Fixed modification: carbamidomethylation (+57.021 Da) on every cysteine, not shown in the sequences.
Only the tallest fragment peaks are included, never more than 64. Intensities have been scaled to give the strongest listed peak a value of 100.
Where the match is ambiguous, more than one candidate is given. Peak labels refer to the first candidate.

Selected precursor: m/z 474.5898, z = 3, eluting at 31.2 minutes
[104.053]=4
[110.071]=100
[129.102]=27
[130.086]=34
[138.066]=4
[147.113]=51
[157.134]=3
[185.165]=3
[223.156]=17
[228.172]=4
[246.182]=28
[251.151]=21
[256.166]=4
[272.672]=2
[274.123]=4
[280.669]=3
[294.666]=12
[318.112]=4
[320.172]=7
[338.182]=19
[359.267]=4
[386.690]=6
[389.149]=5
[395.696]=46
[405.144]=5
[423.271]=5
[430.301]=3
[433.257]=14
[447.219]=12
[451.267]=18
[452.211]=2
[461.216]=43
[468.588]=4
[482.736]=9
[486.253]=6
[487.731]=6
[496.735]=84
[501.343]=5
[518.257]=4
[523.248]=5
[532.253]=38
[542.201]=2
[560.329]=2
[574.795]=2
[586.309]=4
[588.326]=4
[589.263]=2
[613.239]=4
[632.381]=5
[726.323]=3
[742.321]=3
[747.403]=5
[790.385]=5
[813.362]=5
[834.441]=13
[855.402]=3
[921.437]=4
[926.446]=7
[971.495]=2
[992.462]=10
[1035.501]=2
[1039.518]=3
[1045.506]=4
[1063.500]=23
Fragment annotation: {"147.11": "y1", "246.18": "y2", "359.27": "y3", "430.30": "y4", "501.34": "y5", "632.38": "y6", "747.40": "y7", "834.44": "y8", "971.50": "y9", "486.25": "y9++", "586.31": "y11++", "251.15": "b2", "338.18": "b3", "451.27": "b4", "588.33": "b5", "294.67": "b5++", "790.39": "b7", "395.70": "b7++", "461.22": "b8++", "992.46": "b9", "496.74": "b9++", "1063.50": "b10", "532.25": "b10++", "129.10": "y1-H2O", "130.09": "y1-NH3", "228.17": "y2-H2O", "320.17": "b3-H2O", "433.26": "b4-H2O", "386.69": "b7-H2O++", "452.21": "b8-H2O++", "487.73": "b9-H2O++", "523.25": "b10-H2O++", "223.16": "a2", "423.27": "a4", "560.33": "a5", "1035.50": "a10", "468.59": "prec-H2O+++", "256.17": "int. AAI", "274.12": "int. MAA", "318.11": "int. DMA", "389.15": "int. DMAA", "405.14": "int. SDMA", "104.05": "M immonium", "110.07": "H immonium"}
Candidates:
1. HLSIHSDMAAIVK	very high, 99%
Modifications: none
Elemental formula: C62H104N18O18S
Theoretical neutral mass: 1420.7497 Da
Mass error: -1.5 ppm
Explained intensity: 90%
Protein: Segment polarity protein dishevelled homolog DVL-3 (DVL3, Q92997)
Location: 405-417
Protein's organism: Homo sapiens
Neutral mass: 1420.748 Da
Termini: one end was not made by the enzyme
Stretches of unproven order: H1-L2

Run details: Origin (species): Homo sapiens. FLAG-DVL3 immunoprecipitation from HEK293, SDS-PAGE band excision, trypsin then chymotrypsin digestion; 1/10 analysed directly, rest TiO2 phosphopeptide-enriched; nanoLC C18 65 min gradient, Orbitrap Elite or Fusion Lumos, DDA HCD. Conditions of this sample: strain: HEK293; material: immunoprecipitated FLAG-DVL3 gel band from cells; genotype: FLAG-DVL3 overexpression; extract: in-gel trypsin/chymotrypsin digest, unenriched; method: nanoLC-MS/MS DDA HCD, 65 min gradient. Enzyme: trypsin. Fragmentation | HCD.